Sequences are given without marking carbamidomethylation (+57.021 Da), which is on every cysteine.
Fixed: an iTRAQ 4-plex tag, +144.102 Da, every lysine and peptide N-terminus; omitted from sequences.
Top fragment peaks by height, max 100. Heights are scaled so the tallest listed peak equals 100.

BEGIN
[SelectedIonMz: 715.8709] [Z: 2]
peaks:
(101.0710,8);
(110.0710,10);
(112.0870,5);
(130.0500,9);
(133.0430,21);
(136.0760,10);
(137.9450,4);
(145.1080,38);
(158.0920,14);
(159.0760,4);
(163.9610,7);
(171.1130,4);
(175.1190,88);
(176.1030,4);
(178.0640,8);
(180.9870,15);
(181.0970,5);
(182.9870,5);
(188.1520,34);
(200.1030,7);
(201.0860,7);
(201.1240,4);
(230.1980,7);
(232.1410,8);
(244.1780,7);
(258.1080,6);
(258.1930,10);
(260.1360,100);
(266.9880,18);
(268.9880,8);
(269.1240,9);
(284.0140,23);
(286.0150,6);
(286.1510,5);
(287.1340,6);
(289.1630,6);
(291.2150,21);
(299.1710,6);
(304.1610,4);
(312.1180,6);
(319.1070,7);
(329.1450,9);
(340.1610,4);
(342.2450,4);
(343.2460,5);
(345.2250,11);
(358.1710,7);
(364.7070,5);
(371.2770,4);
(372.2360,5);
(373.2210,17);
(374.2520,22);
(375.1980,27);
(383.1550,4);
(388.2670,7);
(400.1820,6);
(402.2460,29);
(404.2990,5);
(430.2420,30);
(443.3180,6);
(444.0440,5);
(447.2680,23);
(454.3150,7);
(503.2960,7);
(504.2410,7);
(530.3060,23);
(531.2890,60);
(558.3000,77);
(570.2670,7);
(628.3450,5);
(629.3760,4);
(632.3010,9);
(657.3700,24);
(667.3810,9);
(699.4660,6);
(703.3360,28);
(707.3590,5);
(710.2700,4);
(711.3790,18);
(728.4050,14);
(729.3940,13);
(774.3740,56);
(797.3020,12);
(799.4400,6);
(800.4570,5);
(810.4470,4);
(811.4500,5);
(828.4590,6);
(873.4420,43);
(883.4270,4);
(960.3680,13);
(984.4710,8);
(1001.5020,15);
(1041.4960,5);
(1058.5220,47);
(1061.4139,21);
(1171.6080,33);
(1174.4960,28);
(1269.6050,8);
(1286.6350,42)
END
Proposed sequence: DLGQVAAQEAER, almost certain
Mods: only the fixed ones
Molecular formula: C56[13C]3H99N18[15N]O22
Bond coverage: 11 of 11
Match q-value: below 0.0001
Organism: Mus musculus
Measured neutral mass: 1429.727 Da
Stretches of unproven order: none
Explained peaks:
m/z 101.07: immonium Q
m/z 112.09: immonium R-17
m/z 145.11: cleaved tag
m/z 158.09: y1-17
m/z 171.11: int. LG
m/z 175.12: y1
m/z 200.10: int. AQ
m/z 201.09: int. EA
m/z 232.14: a1
m/z 258.11: int. QE
m/z 260.14: b1
m/z 286.15: y2-18
m/z 287.13: y2-17
m/z 299.17: int. LGQ
m/z 304.16: y2
m/z 329.15: int. AQE
m/z 345.23: a2
m/z 358.17: y3-17
m/z 373.22: b2
m/z 375.20: y3
m/z 400.18: int. AAQE
m/z 402.25: a3
m/z 430.24: b3
m/z 504.24: y4
m/z 530.31: a4
m/z 558.30: b4
m/z 629.38: a5
m/z 632.30: y5
m/z 657.37: b5
m/z 703.34: y6
m/z 707.36: parent-17^2+
m/z 711.38: b6-17
m/z 728.41: b6
m/z 774.37: y7
m/z 799.44: b7
m/z 873.44: y8
m/z 984.47: y9-17
m/z 1001.50: y9
m/z 1041.50: y10-17
m/z 1058.52: y10
m/z 1171.61: y11

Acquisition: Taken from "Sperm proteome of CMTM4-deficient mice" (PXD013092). The sample originates from Mus musculus. Sample details: material: sperm; itraq mix: Cmtm4 knockout and wild type. Digestion enzyme: trypsin. Instrument | Q Exactive.